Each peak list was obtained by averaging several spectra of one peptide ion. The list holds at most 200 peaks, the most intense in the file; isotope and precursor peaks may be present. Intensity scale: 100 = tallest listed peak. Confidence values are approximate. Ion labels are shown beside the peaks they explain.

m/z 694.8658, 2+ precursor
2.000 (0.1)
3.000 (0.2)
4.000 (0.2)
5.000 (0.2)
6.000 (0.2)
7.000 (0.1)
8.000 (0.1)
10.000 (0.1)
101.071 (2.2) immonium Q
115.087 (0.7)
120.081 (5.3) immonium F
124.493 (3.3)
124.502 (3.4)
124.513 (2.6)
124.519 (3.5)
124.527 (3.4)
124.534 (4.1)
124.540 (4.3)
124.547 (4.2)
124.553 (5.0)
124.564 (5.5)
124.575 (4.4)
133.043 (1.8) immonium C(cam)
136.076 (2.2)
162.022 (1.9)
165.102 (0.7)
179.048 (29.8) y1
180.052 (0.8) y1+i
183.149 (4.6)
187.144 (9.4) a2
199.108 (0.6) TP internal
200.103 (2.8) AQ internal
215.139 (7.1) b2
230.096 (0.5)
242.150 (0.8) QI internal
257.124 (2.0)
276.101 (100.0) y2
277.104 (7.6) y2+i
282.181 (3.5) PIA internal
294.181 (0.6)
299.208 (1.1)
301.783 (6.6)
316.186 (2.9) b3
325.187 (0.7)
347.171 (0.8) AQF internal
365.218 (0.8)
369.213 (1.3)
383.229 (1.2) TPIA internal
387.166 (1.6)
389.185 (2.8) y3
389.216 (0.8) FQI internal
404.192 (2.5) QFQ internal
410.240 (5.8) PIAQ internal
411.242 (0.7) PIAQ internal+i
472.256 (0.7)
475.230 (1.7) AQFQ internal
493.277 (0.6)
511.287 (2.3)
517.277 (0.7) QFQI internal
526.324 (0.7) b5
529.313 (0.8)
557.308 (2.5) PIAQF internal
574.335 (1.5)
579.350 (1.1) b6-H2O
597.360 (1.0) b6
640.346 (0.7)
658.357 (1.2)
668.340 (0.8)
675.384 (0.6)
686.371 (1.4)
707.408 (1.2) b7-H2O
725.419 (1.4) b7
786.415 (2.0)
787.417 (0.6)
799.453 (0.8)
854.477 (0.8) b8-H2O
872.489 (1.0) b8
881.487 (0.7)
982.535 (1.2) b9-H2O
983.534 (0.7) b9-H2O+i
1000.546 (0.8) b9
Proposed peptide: TITPIAQFQIPC(+57.02) (0.99)
Mods: carbamidomethylation on C12 | Molecular formula: C63H101N15O18S | Monoisotopic mass: 1387.7170 Da | Matched intensity: 71% | Species: Escherichia coli

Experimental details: This one is from Escherichia coli. The fragmentation method was HCD.